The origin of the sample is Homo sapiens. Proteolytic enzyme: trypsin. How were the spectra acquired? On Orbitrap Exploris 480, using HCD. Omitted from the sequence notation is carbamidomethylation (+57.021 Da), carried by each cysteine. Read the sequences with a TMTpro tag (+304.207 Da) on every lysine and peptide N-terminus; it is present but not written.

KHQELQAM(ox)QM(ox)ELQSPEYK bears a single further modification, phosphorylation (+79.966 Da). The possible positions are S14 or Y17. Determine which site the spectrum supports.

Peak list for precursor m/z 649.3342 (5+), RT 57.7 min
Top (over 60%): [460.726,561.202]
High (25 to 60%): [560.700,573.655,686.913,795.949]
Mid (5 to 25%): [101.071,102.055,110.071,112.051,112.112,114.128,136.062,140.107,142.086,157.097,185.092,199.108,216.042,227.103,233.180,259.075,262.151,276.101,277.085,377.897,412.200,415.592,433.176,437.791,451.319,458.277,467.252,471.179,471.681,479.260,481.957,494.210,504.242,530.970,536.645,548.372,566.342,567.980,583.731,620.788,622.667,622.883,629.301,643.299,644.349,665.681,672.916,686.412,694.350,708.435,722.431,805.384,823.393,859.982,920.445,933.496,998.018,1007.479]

Looking at y4++ at 460.726, y2 at 694.350 and y4 at 920.445, the match is with Y17, not with S14. The site is Y17, and the peptide is written KHQELQAM(ox)QM(ox)ELQSPEY(ph)K.

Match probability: 99%
Peak labels:
- 451.319: y1 +K
- 694.350: y2 +Y(ph)
- 823.393: y3 +E
- 412.200: y3++
- 920.445: y4 +P
- 460.726: y4++
- 1007.479: y5 +S
- 504.242: y5++
- 437.791: b2++ +KH
- 566.342: b4++ +QE
- 377.897: b4+++
- 622.883: b5++ +L
- 415.592: b5+++
- 686.913: b6++ +Q
- 458.277: b6+++
- 722.431: b7++ +A
- 481.957: b7+++
- 795.949: b8++ +M(ox)
- 530.970: b8+++
- 859.982: b9++ +Q
- 573.655: b9+++
- 933.496: b10++ +M(ox)
- 622.667: b10+++
- 998.018: b11++ +E
- 665.681: b11+++
- 805.384: y3-H2O
- 157.097: int SP-CO
- 185.092: int SP
- 199.108: int PE-CO
- 227.103: int PE
- 259.075: int M(ox)E-H2O
- 276.101: int M(ox)Q
- 277.085: int M(ox)E
- 101.071: immonium Q
- 102.055: immonium E
- 110.071: immonium H
- 216.042: immonium Y(ph)